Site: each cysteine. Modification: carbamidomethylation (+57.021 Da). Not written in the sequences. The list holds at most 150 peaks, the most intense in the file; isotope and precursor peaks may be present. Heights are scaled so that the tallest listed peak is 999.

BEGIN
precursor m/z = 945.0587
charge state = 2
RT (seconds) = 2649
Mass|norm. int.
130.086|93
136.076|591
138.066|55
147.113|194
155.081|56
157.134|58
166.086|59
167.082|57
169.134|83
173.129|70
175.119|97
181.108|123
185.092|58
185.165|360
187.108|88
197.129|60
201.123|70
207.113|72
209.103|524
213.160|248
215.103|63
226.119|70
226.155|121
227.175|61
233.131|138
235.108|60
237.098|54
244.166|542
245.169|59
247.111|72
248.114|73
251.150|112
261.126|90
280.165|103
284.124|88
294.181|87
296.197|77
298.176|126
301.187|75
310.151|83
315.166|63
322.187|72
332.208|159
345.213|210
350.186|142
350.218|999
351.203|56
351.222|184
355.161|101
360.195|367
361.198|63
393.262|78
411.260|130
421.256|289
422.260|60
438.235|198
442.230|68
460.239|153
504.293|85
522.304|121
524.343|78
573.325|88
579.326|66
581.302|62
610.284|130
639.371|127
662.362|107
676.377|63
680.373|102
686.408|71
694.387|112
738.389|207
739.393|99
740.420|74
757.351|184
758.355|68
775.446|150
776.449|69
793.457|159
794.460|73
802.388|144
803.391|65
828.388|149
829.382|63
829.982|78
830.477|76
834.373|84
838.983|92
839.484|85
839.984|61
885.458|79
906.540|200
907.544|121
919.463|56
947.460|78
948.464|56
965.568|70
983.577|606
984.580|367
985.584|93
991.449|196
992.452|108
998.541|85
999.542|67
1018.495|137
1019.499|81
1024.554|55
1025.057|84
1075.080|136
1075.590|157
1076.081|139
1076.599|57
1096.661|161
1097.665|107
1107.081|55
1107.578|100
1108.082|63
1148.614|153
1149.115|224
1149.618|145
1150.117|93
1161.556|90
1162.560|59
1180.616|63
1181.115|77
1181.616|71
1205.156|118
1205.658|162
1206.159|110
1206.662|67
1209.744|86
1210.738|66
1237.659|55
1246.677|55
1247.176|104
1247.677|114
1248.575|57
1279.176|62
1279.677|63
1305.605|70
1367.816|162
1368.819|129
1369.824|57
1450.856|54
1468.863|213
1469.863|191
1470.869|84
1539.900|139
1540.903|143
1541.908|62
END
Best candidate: VLHATGTLIPSLLIDTPK, high, 99%
Molecular formula: C87H149N21O25; Theoretical neutral mass: 1888.1033 Da; Precursor mass error: -0.3 ppm; Backbone bonds with an ion: 14 of 17; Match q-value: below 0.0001; Protein's organism: Aliivibrio salmonicida
Annotated peaks:
130.086 y1-NH3
147.113 y1
167.082 internal-PS-H2O
173.129 internal-SL-CO
181.108 internal-HA-CO
185.092 internal-PS
185.165 a2
201.123 internal-SL
209.103 internal-HA
213.160 b2
226.155 y2-H2O
227.175 internal-LI
244.166 y2
245.169 y2 13C
251.150 internal-LH
280.165 internal-IPS-H2O
298.176 internal-IPS
310.151 internal-HAT
322.187 internal-LHA
332.208 b3-H2O
345.213 y3
350.218 b3
351.222 b3 13C
393.262 a4
411.260 internal-LIPS
421.256 b4
422.260 b4 13C
442.230 y4-H2O
460.239 y4
504.293 b5-H2O
522.304 b5
524.343 internal-PSLLI
573.325 y5
579.326 b6
639.371 internal-PSLLID
662.362 b7-H2O
680.373 b7
686.408 y6
775.446 b8-H2O
776.449 b8-H2O 13C
793.457 b8
794.460 b8 13C
829.982 y16-H2O++
830.477 y16-H2O++ 13C
838.983 y16++
839.484 y16++ 13C
839.984 y16++ 13C2
906.540 b9
907.544 b9 13C
965.568 y9-H2O
983.577 y9
984.580 y9 13C
985.584 y9 13C2
1096.661 y10
1097.665 y10 13C
1209.744 y11
1210.738 y11 13C
1367.816 y13
1368.819 y13 13C
1369.824 y13 13C2
1450.856 y14-H2O
1468.863 y14
1469.863 y14 13C
1470.869 y14 13C2
1539.900 y15
1540.903 y15 13C
1541.908 y15 13C2
Another precursor seems to contribute: FADRTENLAGTEYKDNGQDGYALSGIYAFGDSGFK [z=4] - y2 294.181, y3 351.203, y4 438.235, y6 610.284, y7 757.351, y8 828.388, b7 834.373, b8 947.460, y9 991.449, b9 1018.495, y11 1161.556, b12 1305.605

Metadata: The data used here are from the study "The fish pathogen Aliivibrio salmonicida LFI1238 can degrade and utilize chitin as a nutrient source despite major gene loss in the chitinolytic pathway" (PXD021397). The sample is from Aliivibrio salmonicida LFI1238. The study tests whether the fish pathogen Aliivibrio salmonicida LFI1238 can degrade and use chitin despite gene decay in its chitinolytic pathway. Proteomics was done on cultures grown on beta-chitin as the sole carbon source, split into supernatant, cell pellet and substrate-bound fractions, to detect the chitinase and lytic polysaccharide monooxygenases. Cultures in minimal medium with 1% beta-chitin harvested at mid-exponential phase; supernatant, pellet and chitin-bound fractions; BugBuster lysis, TCA precipitation, short SDS-gel cleanup, in-gel trypsin digestion, C18 ZipTip; label-free LC-MS/MS on Q Exactive. Experimental condition: strain: LFI1238; medium: minimal medium with 1% beta-chitin as sole carbon source; time: mid-exponential phase. Digested with trypsin. Run on Q Exactive, fragmented with HCD.